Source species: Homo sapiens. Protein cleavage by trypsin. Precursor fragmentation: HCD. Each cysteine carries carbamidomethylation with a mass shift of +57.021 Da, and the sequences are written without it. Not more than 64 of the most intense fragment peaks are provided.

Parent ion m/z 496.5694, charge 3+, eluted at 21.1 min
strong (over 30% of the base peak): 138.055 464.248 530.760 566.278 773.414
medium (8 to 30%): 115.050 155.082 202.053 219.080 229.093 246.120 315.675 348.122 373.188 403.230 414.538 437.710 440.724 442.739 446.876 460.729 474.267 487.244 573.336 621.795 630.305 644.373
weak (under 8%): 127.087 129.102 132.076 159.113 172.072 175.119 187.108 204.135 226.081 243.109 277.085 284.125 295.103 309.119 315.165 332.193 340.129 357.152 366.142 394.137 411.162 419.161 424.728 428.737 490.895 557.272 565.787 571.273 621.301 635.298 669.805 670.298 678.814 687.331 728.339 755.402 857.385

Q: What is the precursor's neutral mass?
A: 1486.686 Da, i.e. (m/z − 1.00728) × 3.

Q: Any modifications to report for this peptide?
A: Yes - deamidation on N9.

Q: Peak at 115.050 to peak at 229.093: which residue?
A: A difference of 114.043 is observed; it matches asparagine (N), residue mass 114.043.

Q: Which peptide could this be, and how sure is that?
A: GGNQASVEN[+0.9840]GNAGRR, 99%

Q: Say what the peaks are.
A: 175.119 (y1), 315.675 (y6++), 373.188 (y7++), 437.710 (y8++), 487.244 (y9++), 530.760 (y10++), 566.278 (y11++), 630.305 (y12++), 687.331 (y13++), 115.050 (b2), 229.093 (b3), 357.152 (b4), 728.339 (y7-NH3), 857.385 (y8-NH3), 557.272 (y11-H2O++), 621.301 (y12-H2O++), 621.795 (y12-NH3++), 678.814 (y13-NH3++), 340.129 (b4-NH3), 411.162 (b5-NH3), 490.895 (precursor-NH3+++), 159.113 (int. SV-CO), 172.072 (int. GN), 187.108 (int. SV), 243.109 (int. NQ)

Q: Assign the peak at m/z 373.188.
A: m/z 373.188: y7++, the last 7 residues (NGNAGRR), charge 2+.

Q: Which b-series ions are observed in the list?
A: b2, b3 and b4.

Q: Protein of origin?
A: Extracellular superoxide dismutase [Cu-Zn] (SOD3, P08294), residues 190 to 204.

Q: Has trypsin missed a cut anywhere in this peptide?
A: 1 (after R14).